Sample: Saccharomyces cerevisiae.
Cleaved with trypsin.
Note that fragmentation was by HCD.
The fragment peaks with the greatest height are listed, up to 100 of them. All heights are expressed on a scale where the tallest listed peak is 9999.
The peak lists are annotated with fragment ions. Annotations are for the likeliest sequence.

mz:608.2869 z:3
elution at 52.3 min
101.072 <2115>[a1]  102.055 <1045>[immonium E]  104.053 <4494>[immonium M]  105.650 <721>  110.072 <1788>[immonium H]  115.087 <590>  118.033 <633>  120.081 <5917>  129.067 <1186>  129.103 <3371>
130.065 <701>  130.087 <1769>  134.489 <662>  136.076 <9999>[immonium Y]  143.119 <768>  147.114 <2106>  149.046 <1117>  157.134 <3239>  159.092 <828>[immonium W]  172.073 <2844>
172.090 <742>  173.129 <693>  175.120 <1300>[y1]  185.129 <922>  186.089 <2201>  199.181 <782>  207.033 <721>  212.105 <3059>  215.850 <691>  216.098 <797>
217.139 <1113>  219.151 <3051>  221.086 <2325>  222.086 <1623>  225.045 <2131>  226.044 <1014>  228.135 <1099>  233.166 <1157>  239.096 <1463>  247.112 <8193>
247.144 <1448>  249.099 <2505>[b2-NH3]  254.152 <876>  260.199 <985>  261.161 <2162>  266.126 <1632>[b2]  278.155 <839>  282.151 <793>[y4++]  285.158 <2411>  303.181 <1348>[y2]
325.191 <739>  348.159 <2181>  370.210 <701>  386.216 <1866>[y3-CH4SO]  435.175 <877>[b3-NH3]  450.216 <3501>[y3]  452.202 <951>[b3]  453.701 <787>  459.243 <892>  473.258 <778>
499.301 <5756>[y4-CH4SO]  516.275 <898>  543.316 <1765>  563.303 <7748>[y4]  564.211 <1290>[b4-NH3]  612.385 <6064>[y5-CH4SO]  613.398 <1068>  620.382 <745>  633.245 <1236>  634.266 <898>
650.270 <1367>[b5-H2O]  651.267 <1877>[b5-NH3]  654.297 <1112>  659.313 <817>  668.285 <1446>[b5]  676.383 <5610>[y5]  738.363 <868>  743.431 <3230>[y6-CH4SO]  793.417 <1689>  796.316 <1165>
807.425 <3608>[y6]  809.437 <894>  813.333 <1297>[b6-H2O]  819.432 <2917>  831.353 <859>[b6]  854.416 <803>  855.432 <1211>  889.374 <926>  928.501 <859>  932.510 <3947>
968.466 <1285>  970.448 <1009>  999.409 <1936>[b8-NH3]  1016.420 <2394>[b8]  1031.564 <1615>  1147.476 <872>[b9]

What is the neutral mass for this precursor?
First m/z − 1.00728, then × 3: 1821.839 Da.

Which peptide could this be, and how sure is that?
QHWESYGQMLLM(ox)QR - secure, 99%
Probably mixed in: NGILFEGPIEK, charge 2, m/z 608.83; its peaks: 147.114 -> y1, 172.073 -> b2, 285.158 -> b3, 543.316 -> y5, 819.432 -> y7, 932.510 -> y8